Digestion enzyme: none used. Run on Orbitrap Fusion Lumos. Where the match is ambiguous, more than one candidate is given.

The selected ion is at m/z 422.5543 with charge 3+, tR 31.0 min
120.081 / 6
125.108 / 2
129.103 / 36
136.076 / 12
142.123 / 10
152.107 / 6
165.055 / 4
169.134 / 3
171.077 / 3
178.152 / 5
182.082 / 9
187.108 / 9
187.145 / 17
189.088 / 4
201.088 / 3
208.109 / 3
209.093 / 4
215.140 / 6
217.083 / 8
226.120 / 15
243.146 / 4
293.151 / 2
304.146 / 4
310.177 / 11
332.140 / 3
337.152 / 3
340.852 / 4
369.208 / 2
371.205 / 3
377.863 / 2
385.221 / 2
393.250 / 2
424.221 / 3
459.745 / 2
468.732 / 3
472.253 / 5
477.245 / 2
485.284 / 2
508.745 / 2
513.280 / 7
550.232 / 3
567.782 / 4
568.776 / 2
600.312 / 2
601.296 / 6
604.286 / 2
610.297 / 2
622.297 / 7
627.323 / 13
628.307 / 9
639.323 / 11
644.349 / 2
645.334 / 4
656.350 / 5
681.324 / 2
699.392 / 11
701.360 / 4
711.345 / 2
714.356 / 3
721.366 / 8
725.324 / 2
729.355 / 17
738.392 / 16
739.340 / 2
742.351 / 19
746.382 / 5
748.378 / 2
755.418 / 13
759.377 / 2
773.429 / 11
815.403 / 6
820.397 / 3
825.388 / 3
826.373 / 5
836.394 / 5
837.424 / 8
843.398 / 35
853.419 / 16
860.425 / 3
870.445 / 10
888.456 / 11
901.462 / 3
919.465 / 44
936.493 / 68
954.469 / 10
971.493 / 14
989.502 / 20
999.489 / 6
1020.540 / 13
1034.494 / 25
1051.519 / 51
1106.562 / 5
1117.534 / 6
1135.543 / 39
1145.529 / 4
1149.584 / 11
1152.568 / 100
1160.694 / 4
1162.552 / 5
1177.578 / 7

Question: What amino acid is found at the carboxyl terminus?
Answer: Y, that is, tyrosine.

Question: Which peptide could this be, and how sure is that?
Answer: LTDVREQNKY - 99%

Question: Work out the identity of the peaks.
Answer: y1 at 182.082; y2 at 310.177; y3 at 424.221; y5 at 681.324; y6 at 837.424; y7 at 936.493; y8 at 1051.519; y9 at 1152.568; b2 at 215.140; y2-NH3 at 293.151; y6-NH3 at 820.397; y7-NH3 at 919.465; y7-H2O^2 at 459.745; y8-NH3 at 1034.494; y9-NH3 at 1135.543; y9-H2O^2 at 567.782; a2 at 187.145; int(TD-CO) at 189.088; int(TD) at 217.083; int(NK) at 243.146; int(DVR) at 371.205; int(VRE) at 385.221; int(TDVR) at 472.253; int(VREQ) at 513.280; imm(Y) at 136.076

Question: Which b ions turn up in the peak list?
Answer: b2.

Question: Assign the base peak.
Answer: Peak at m/z 1152.568, assigned y9: the last 9 residues (TDVREQNKY), charge 1+.